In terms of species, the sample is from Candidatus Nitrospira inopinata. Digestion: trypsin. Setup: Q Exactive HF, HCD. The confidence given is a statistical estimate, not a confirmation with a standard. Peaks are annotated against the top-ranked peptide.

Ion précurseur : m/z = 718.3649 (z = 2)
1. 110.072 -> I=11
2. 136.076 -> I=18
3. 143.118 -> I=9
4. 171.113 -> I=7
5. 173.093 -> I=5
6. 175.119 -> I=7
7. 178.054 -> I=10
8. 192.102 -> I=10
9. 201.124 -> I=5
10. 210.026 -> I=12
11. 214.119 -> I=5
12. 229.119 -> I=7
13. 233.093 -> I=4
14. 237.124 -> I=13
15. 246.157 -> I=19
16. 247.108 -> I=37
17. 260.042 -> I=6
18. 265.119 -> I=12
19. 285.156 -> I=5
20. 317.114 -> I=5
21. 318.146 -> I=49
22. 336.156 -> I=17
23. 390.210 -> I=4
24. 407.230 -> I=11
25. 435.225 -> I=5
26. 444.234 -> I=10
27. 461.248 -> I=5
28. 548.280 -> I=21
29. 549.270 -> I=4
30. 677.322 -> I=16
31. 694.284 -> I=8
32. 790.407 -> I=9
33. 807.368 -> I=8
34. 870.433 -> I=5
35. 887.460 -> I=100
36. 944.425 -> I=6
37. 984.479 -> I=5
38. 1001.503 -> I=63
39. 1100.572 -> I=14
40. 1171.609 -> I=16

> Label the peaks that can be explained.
{"390.210": "y3 +SRQ", "461.248": "y4 +A", "548.280": "y5 +S", "677.322": "y6 +E", "790.407": "y7 +L", "887.460": "y8 +P", "444.234": "y8^2", "1001.503": "y9 +N", "1100.572": "y10 +V", "1171.609": "y11 +A", "265.119": "b2 +YT", "336.156": "b3 +A", "435.225": "b4 +V", "549.270": "b5 +N", "984.479": "y9-NH3", "247.108": "b2-H2O", "318.146": "b3-H2O", "870.433": "b8-H2O", "237.124": "a2", "407.230": "a4", "143.118": "internal-AV-CO", "171.113": "internal-AV", "173.093": "internal-TA", "214.119": "internal-VN", "285.156": "internal-AVN", "136.076": "imm(Y)"}

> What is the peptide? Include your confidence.
YTAVNPLESASRQ (firm, 99%)

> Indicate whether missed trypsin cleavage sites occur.
The count is 1, after R12.

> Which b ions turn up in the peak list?
b2, b3, b4 and b5.

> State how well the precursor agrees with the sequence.
The deviation from the calculated m/z of 718.3624 is +3.4 ppm.